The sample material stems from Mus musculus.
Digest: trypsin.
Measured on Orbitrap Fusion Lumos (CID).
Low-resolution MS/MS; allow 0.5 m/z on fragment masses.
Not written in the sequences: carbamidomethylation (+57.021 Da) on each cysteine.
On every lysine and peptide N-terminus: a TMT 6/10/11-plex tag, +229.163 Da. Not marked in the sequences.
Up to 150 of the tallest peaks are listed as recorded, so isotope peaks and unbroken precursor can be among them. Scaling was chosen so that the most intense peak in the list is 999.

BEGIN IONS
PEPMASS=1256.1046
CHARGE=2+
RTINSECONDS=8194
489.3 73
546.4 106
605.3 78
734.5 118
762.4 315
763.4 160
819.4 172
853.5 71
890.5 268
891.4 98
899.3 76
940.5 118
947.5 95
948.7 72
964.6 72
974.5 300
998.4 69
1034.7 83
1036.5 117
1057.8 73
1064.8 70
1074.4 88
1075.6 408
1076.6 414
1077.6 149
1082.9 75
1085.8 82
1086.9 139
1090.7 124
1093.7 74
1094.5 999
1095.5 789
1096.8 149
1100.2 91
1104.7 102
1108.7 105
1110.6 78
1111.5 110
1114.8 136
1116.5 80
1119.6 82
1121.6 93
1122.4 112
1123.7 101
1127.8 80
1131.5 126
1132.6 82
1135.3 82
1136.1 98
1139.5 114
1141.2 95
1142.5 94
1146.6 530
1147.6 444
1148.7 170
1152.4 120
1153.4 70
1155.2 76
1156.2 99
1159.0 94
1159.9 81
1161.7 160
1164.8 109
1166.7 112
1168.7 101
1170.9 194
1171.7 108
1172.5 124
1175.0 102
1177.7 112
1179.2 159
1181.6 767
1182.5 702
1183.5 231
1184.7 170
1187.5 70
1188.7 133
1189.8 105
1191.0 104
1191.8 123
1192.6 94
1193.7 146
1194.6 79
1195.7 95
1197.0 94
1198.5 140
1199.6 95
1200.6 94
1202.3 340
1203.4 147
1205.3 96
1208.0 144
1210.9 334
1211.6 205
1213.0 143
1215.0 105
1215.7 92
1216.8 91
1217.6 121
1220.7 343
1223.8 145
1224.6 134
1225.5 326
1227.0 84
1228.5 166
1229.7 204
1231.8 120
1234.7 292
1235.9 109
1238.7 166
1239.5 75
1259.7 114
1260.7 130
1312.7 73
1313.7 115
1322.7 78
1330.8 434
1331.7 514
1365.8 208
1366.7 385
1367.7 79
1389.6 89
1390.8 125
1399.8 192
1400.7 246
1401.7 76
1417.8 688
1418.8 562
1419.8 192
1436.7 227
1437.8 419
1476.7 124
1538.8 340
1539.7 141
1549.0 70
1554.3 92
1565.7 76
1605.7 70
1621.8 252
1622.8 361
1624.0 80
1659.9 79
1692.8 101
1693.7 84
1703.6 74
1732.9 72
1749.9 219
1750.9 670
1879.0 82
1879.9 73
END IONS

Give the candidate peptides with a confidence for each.
TSAGSEGAGQALASPGSCLEEFR
Probability: 0.99

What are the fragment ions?
489.3 b3
546.4 b4
605.3 a5
762.4 b6
763.4 b6 isotope
819.4 b7
853.5 y6
890.5 b8
891.4 b8 isotope
940.5 y7
947.5 b9
1075.6 b10
1094.5 y9
1095.5 y9 isotope
1146.6 b11
1147.6 b11 isotope
1181.6 y10
1182.5 y10 isotope
1259.7 b12
1312.7 b13-18
1330.8 b13
1365.8 y12
1399.8 b14-18
1400.7 b14-17
1401.7 b14-17 isotope
1417.8 b14
1418.8 b14 isotope
1436.7 y13
1621.8 y15
1692.8 y16
1693.7 y16 isotope
1732.9 y17-17
1749.9 y17
1879.0 y18
1879.9 y18 isotope